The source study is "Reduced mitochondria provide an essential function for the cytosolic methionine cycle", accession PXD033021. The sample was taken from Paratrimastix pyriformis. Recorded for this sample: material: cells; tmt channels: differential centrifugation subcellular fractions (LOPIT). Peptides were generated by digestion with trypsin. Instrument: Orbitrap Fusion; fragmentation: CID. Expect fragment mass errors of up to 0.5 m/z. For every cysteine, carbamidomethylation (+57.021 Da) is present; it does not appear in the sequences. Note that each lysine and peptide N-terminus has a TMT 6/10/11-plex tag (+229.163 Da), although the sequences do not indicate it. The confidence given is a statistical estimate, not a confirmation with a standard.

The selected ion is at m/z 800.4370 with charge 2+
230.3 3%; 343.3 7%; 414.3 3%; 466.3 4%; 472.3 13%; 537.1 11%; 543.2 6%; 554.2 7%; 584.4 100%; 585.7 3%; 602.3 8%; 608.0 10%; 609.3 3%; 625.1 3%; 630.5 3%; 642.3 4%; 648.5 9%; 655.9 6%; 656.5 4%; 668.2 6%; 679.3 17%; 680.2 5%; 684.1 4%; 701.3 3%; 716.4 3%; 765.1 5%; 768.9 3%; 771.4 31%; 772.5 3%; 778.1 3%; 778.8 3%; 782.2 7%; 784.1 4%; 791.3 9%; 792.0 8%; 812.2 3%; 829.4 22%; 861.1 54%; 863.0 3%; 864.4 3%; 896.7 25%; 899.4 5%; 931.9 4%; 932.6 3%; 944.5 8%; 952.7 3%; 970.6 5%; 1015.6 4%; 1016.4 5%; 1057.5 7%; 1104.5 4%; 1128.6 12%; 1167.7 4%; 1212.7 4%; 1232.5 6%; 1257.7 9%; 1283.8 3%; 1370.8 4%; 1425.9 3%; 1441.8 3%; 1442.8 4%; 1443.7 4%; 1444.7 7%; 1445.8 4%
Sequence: LEALDQANQAAAR
How sure: 99%
Modifications: only the fixed ones | Chemical formula: C64[13C]4H115N20[15N]O23 | Theoretical neutral mass: 1598.8579 Da | Mass error: +1.0 ppm | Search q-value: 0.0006
Assigned peaks:
m/z 771.4: b5
m/z 829.4: y8
m/z 472.3: b2
m/z 1128.6: y11
m/z 791.3: prec-H2O^2
m/z 1257.7: y12
m/z 944.5: y9
m/z 1057.5: y10
m/z 343.3: b1
m/z 543.2: b3
m/z 899.4: b6
m/z 970.6: b7
m/z 1212.7: b9
m/z 656.5: b4
m/z 1283.8: b10
m/z 701.3: y7
m/z 772.5: b5 13C
m/z 1425.9: b12
m/z 630.5: y6